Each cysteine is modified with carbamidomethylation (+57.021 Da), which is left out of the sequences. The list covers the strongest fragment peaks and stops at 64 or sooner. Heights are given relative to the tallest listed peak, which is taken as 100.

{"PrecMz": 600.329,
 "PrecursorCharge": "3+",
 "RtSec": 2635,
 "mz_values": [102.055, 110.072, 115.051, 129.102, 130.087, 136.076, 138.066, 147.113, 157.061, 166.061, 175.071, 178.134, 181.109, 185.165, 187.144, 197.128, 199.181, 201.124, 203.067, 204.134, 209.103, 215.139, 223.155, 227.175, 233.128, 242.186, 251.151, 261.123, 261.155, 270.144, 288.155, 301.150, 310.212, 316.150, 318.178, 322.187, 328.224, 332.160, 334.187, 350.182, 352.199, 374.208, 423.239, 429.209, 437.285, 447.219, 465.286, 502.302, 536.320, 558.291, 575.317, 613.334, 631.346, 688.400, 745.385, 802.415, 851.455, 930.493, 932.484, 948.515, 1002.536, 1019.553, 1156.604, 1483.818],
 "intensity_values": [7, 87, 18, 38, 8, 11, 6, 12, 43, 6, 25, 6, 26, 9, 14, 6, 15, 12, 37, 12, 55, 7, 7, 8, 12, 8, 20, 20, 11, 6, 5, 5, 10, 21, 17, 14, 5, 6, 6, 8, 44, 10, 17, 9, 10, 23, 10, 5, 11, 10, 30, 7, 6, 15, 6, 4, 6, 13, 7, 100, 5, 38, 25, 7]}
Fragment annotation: 147.11 y1, 204.13 y2, 318.18 y3, 447.22 y4, 575.32 y5, 688.40 y6, 1019.55 y9, 1156.60 y10, 1483.82 y13, 203.07 b2, 316.15 b3, 851.46 b8, 948.52 b9, 129.10 y1-H2O, 130.09 y1-NH3, 301.15 y3-NH3, 429.21 y4-H2O, 558.29 y5-NH3, 1002.54 y9-NH3, 930.49 b9-H2O, 175.07 a2, 288.16 a3, 181.11 internal HA-CO, 187.14 internal IT-CO, 197.13 internal IT-H2O, 199.18 internal II-CO, 209.10 internal HA, 215.14 internal IT, 223.16 internal LH-CO, 227.18 internal II, 233.13 internal PY-CO, 242.19 internal IK, 251.15 internal LH, 261.12 internal PY, 310.21 internal IIT-H2O, 322.19 internal LHA, 328.22 internal IIT, 332.16 internal APY, 334.19 internal TLH-H2O, 352.20 internal TLH, 374.21 internal PYI, 502.30 internal PYIK, 631.35 internal PYIKE, 745.39 internal PYIKEN, 102.06 E immonium, 110.07 H immonium, 136.08 Y immonium
Interpretation: SDIITLHAPYIKENGK
Chance of being right: 0.99
Other contenders: none
PTMs: none; Theoretical neutral mass: 1797.9625 Da; Share of listed intensity explained: 82%; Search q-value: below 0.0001; Order taken from the database: S1-D2, I4-L6

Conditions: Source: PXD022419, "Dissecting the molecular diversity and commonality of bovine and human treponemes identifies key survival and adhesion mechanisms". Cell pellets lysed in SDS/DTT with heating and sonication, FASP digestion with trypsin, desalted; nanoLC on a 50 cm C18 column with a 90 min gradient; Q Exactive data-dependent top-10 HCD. Experimental condition: material: cell pellet. For digestion, trypsin was used. Acquired on Q Exactive.